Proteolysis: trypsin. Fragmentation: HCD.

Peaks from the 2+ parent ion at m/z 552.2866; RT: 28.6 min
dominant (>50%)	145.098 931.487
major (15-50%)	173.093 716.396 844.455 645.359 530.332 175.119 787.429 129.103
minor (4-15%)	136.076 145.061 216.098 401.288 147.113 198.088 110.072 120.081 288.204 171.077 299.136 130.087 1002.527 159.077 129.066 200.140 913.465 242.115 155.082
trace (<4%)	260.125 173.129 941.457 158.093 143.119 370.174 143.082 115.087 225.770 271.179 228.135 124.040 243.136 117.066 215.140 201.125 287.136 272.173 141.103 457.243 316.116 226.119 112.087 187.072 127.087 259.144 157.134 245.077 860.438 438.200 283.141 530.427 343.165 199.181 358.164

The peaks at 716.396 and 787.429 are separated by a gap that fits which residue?
Difference 71.033, in line with alanine (A) (residue mass 71.037).

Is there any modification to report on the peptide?
No modifications to list.

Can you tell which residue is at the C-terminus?
R (arginine).

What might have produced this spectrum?
TASGAADELLR 99%

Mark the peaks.
145.098 is a2, 931.487 is y9, 173.093 is b2, 716.396 is y6, 844.455 is y8, 645.359 is y5, 530.332 is y4, 175.119 is y1, 787.429 is y7, 145.061 is internal SG, 216.098 is internal ASG, 401.288 is y3, 198.088 is internal ASG-H2O, 288.204 is y2, 299.136 is b4-H2O, 1002.527 is y10, 159.077 is internal AS, 129.066 is internal GA, 242.115 is b3-H2O, 155.082 is b2-H2O, 260.125 is b3, 158.093 is y1-NH3, 370.174 is b5-H2O, 143.082 is internal AA, 115.087 is internal AA-CO, 271.179 is y2-NH3, 243.136 is internal EL, 117.066 is internal SG-CO, 215.140 is internal EL-CO, 287.136 is internal ASGA, 457.243 is y9-H2O++, 316.116 is internal ADE, 112.087 is imm. R-NH3, 187.072 is internal AD, 245.077 is internal DE, 358.164 is internal DEL

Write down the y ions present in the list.
y1, y2, y3, y4, y5, y6, y7, y8, y9 and y10.

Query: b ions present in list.
b2 and b3.

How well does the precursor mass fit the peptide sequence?
The deviation from the calculated m/z of 552.2882 is -2.9 ppm.